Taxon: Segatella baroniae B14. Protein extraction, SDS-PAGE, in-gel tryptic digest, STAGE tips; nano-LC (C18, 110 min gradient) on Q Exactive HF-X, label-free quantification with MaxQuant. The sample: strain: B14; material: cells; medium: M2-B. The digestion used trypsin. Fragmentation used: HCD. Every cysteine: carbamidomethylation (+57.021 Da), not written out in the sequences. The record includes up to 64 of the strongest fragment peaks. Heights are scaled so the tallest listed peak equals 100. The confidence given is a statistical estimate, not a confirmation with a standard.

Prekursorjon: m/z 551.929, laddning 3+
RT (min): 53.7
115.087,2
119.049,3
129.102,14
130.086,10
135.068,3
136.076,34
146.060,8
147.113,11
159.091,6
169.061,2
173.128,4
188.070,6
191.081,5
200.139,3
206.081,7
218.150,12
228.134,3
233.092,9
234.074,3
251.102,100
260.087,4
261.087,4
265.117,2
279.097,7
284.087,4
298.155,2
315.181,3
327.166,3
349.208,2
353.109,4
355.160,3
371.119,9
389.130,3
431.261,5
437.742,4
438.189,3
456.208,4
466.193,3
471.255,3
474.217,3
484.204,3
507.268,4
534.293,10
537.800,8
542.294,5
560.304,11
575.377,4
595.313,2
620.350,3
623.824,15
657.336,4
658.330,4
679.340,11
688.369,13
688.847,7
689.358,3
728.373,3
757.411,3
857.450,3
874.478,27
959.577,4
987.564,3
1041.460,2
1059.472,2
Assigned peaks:
| m/z | ion |
|---|---|
| 147.11 | y1 +K |
| 218.15 | y2 +A |
| 431.26 | y4 +NV |
| 560.30 | y5 +E |
| 874.48 | y7 +WK |
| 437.74 | y7++ |
| 987.56 | y8 +I |
| 537.80 | y9++ +S |
| 595.31 | y10++ +D |
| 623.82 | y11++ +G |
| 279.10 | b2 +DY |
| 129.10 | y1-H2O |
| 130.09 | y1-NH3 |
| 200.14 | y2-H2O |
| 542.29 | y5-H2O |
| 857.45 | y7-NH3 |
| 679.34 | y12-H2O++ |
| 261.09 | b2-H2O |
| 251.10 | a2 |
| 260.09 | int. GDS |
| 315.18 | int. WK |
| 389.13 | int. EGDS |
| 471.26 | int. KENV |
| 136.08 | imm(Y) |
| 159.09 | imm(W) |
Assignment: DYEGDSIWKENVAK - 99%
Mods: none; Intensity explained: 65%; Bond coverage: 10 of 13; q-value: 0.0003; Protein's organism: Segatella baroniae